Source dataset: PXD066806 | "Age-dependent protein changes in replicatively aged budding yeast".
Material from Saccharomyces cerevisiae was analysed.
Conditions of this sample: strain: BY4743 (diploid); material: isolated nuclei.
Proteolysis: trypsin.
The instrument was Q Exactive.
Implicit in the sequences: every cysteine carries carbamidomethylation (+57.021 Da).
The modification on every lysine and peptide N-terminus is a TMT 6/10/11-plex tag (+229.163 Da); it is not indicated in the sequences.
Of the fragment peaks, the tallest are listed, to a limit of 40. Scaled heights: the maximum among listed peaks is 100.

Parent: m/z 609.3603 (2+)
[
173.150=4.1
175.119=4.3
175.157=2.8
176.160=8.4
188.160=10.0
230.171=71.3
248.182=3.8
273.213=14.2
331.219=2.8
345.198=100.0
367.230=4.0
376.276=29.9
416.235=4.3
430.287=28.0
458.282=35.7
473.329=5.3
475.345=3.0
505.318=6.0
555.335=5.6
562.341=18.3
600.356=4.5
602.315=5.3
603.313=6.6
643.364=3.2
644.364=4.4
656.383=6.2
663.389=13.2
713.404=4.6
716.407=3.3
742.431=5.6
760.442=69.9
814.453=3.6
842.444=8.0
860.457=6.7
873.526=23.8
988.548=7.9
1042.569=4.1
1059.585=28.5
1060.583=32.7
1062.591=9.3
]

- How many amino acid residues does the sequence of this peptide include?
  The peptide is 7 residues long.

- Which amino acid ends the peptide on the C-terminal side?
  Lysine, i.e. K.

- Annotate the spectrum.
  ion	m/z
y1 +K	376.276
y2 +E	505.318
y3 +G	562.341
y4 +T	663.389
y5 +P	760.442
y6 +L	873.526
b1 +D	345.198
b2 +L	458.282
b3 +P	555.335
b4 +T	656.383
b5 +G	713.404
b6 +E	842.444
y5-18	742.431
a2	430.287
a6	814.453
precursor-18^2+	600.356
whole tag	230.171

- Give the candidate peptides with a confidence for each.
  {"DLPTGEK": 0.99}

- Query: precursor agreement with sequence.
  -0.7 ppm, based on a calculated m/z of 609.3607.

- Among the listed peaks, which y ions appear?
  y1, y2, y3, y4, y5 and y6.